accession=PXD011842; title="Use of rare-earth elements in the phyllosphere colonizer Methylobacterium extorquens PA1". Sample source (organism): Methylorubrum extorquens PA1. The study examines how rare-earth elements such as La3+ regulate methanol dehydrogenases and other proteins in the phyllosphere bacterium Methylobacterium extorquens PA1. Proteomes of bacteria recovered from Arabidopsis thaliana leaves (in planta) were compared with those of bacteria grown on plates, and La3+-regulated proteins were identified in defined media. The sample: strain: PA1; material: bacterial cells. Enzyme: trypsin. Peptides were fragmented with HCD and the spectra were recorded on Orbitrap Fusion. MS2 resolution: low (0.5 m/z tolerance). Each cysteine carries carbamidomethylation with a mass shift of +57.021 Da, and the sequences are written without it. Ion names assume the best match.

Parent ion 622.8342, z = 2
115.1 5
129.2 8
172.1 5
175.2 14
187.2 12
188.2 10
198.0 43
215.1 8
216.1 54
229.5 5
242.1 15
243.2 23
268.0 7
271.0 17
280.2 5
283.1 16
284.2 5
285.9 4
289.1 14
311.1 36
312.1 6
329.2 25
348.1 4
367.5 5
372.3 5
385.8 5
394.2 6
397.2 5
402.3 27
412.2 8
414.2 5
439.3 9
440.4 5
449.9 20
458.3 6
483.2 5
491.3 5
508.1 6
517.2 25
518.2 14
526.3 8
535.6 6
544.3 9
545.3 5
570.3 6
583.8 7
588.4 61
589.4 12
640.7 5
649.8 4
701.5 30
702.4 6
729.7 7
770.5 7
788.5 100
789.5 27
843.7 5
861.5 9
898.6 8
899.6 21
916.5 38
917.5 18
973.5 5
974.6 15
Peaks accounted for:
175.2 y1
289.1 y2
402.3 y3
517.2 y4
588.4 y5
701.5 y6
788.5 y7
916.5 y8
115.1 b1
216.1 b2
329.2 b3
544.3 b5
570.3 y5-H2O
770.5 y7-H2O
899.6 y8-NH3
449.9 y8-H2O++
198.0 b2-H2O
311.1 b3-H2O
439.3 b4-H2O
526.3 b5-H2O
589.4 y5 isotope
702.4 y6 isotope
789.5 y7 isotope
917.5 y8 isotope
Peptide call: [+43.0058]-ATLQSLADLNR
How sure: high
PTMs: carbamylation on the N-terminus; Chemical formula: C51H89N17O19; Calculated monoisotopic mass: 1243.6521 Da; Precursor mass error: +1.4 ppm; Backbone bonds with an ion: 10 of 10; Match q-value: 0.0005; Source protein: Small ribosomal subunit protein uS9 (rpsI, A9W606); Observed mass: 1243.654 Da; Order not shown by the fragments: none